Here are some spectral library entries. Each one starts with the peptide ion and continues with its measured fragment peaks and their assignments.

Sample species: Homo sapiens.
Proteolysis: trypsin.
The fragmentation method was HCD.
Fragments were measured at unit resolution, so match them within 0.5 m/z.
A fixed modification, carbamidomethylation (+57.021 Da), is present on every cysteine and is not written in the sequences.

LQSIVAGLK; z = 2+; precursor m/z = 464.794
peak 201.15 71
peak 208.21 106
peak 210.12 479
peak 212.09 77
peak 214.16 48 a2+
peak 225.18 242 b2-NH3+
peak 228.13 54
peak 229.09 25
peak 242.20 239 b2+
peak 260.23 66 y2+
peak 300.27 91 y3-NH3+
peak 311.23 77 b3-H2O+
peak 312.15 30
peak 313.27 57
peak 317.26 223 y3+
peak 329.23 80 b3+
peak 341.23 45
peak 371.22 30 y4-NH3+
peak 383.29 36
peak 388.29 391 y4+
peak 399.31 70
peak 400.28 47
peak 410.30 110
peak 411.25 36
peak 428.37 93
peak 482.22 26
peak 487.38 267 y5+
peak 513.42 37 a5+
peak 523.37 25 b5-H2O+
peak 539.33 42
peak 541.35 26 b5+
peak 600.50 149 y6+
peak 616.42 31
peak 669.47 26
peak 687.52 999 y7+
peak 688.52 61 y7+ isotope
peak 780.48 35
peak 797.58 42 y8-H2O+
peak 798.56 267 y8-NH3+
peak 815.61 147 y8+
Certainty: confident